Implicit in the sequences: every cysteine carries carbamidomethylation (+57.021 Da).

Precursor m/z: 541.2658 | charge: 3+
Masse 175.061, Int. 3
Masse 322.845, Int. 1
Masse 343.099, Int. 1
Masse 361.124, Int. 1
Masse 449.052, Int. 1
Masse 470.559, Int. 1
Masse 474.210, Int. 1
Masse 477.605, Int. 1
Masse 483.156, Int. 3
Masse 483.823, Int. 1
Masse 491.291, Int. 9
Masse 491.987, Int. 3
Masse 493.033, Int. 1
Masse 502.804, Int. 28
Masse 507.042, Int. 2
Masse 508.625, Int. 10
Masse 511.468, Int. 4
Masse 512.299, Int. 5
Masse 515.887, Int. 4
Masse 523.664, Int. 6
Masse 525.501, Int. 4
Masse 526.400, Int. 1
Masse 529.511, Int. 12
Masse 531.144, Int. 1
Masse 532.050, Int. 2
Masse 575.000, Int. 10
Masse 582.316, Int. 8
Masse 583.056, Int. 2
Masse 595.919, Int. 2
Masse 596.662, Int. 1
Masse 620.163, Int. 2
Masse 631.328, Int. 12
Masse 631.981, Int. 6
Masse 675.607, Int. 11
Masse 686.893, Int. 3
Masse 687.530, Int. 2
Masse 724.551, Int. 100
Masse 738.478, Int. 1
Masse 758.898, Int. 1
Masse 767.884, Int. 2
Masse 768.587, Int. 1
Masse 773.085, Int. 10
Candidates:
1. SSGEIS(ph)PEREPLIK | fairly confident, 90%
Elemental formula: C66H113N18O27P
Intensity explained: 13%
Backbone bonds with an ion: 4 of 13
Ions assigned:
  491.291 y8^2+
  631.328 y10^2+ +IS(ph)
  767.884 y13^2+ +SGE
  361.124 b4
  474.210 b5 +I
  738.478 y6-NH3
  758.898 y13-H2O^2+
  508.625 p-H3PO4^3+

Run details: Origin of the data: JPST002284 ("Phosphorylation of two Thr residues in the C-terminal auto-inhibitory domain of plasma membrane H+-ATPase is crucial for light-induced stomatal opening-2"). Source organism: Arabidopsis thaliana. Sample conditions: material: guard cell protoplasts; extract: phosphopeptide enrichment (HAMMOC titania). Digestion enzyme: trypsin. Acquisition was done on LTQ Orbitrap.